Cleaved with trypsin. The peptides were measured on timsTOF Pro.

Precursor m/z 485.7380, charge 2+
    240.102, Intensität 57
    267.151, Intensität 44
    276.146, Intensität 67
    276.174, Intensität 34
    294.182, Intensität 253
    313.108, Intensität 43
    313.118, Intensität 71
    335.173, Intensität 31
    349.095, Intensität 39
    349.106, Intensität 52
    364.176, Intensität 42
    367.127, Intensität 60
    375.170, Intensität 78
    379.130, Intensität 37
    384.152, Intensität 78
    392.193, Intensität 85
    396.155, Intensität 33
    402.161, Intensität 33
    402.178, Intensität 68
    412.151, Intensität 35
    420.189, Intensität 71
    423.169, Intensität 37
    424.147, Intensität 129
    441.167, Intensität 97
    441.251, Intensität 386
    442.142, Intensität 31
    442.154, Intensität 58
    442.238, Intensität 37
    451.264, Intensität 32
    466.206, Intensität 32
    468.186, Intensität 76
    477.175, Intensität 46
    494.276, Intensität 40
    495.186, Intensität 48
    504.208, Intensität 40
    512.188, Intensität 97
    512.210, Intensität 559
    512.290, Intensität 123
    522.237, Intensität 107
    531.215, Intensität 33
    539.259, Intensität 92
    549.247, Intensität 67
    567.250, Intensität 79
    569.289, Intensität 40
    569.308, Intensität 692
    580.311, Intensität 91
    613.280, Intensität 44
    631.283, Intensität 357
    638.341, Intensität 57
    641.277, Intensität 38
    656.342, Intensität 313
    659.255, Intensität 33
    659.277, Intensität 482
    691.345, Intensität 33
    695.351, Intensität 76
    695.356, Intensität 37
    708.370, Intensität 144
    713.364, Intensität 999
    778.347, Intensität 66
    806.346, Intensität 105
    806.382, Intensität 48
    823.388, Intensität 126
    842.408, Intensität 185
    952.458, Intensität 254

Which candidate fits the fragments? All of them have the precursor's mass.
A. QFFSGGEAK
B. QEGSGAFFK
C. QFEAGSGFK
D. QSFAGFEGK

B, which is QEGSGAFFK. Compare the matched b and y ions: 2 for A, 8 for B, 2 for C and 1 for D.

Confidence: 0.99
Identified fragments: 240.102 = b2-H2O; 276.174 = y2-H2O; 294.182 = y2; 384.152 = b4-H2O; 402.161 = b4; 441.251 = y3; 442.154 = b5-NH3; 494.276 = y4-H2O; 512.210 = b6-H2O; 512.290 = y4; 569.308 = y5; 656.342 = y6; 659.277 = b7-H2O; 695.351 = y7-H2O; 713.364 = y7; 806.346 = b8-H2O; 842.408 = y8